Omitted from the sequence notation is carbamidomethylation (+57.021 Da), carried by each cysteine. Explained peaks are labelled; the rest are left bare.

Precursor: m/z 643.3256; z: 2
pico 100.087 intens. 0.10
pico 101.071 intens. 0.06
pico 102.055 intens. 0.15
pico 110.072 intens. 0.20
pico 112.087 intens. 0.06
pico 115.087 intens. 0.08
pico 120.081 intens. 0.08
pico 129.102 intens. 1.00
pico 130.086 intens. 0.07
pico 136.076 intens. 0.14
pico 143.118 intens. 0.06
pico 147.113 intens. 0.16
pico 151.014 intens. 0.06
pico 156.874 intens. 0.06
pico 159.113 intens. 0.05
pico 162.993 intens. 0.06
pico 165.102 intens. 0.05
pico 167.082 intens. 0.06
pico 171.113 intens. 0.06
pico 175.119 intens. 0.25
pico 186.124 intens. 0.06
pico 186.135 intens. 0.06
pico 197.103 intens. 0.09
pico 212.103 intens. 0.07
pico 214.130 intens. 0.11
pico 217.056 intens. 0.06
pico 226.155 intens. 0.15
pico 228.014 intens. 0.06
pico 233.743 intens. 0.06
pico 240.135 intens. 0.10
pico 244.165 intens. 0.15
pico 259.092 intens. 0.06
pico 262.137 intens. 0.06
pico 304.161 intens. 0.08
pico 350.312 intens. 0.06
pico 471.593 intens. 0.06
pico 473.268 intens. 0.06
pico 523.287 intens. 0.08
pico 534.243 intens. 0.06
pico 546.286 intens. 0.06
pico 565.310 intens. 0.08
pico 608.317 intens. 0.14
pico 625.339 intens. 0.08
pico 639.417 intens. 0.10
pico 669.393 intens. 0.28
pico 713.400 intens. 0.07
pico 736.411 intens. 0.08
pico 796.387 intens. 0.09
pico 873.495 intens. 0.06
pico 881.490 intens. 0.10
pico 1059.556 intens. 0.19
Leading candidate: unknown

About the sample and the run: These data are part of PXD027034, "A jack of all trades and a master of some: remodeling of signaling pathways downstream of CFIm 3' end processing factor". The sample analysed here came from Homo sapiens. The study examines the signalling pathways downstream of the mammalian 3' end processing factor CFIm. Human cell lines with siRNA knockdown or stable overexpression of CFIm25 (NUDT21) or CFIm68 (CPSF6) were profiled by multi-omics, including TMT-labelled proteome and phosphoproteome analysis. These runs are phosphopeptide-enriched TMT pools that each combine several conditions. Recorded for this sample: material: cultured cells (cell line). MS/MS acquired on Q Exactive HF.